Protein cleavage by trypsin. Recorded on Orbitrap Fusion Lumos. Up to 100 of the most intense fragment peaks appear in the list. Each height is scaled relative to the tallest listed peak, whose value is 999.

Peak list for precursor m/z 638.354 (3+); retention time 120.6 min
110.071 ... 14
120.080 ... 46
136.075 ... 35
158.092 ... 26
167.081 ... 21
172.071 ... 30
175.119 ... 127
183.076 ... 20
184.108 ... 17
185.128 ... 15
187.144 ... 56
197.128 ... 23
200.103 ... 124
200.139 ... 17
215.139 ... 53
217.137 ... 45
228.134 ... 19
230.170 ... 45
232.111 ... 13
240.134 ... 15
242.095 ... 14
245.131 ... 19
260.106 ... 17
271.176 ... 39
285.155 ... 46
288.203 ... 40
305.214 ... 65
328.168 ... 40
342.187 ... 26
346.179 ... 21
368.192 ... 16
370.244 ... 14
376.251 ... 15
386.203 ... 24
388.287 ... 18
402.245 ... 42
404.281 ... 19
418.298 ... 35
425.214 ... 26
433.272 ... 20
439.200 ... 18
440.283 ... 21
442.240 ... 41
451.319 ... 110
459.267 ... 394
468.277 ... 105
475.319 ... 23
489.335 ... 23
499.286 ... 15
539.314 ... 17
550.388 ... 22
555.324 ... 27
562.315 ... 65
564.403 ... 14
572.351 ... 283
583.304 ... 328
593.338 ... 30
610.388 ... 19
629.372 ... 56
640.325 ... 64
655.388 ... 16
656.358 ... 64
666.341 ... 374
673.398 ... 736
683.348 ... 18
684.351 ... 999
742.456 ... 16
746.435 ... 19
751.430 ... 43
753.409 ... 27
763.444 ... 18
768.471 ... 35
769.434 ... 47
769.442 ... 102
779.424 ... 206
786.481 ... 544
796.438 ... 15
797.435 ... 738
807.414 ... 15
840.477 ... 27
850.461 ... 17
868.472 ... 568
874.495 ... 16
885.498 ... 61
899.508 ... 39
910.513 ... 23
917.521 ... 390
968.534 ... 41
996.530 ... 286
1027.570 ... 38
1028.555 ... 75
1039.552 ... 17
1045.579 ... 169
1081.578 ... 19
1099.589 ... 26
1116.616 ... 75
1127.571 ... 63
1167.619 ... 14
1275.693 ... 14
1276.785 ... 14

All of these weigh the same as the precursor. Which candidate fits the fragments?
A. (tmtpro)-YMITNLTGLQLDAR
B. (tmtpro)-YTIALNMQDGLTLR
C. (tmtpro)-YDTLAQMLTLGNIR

Select C ((tmtpro)-YDTLAQMLTLGNIR). b and y ions with a match: 2 for A, 3 for B and 17 for C.

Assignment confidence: 99%
Fragment ions:
mz,ion
684.35,b3
797.44,b4
673.40,y6
868.47,b5
786.48,y7
459.27,y4
917.52,y8
666.34,b3-H2O
583.30,b2
996.53,b6
572.35,y5
779.42,b4-H2O
1045.58,y9
175.12,y1
200.10,internal AQ
468.28,b1
769.44,a4
1028.56,y9-NH3
1116.62,y10
305.21,tag ion
656.36,a3
1127.57,b7
187.14,internal TL-CO
215.14,internal TL
285.16,internal LGN
217.14,internal ML-CO
402.25,y3
968.53,a6
442.24,y4-NH3
328.17,internal MLT-H2O
288.20,y2
271.18,y2-NH3
899.51,y8-H2O
1027.57,y9-H2O
768.47,y7-H2O
136.08,imm Y
172.07,internal GN
840.48,a5
555.32,y5-NH3
1099.59,y10-NH3
158.09,y1-NH3
386.20,internal TLGN
197.13,internal TL-H2O
440.28,a1
346.18,internal MLT
228.13,internal NI
245.13,internal ML
200.14,internal NI-CO
260.11,internal QM
850.46,b5-H2O
655.39,y6-H2O
185.13,internal LA
232.11,internal QM-CO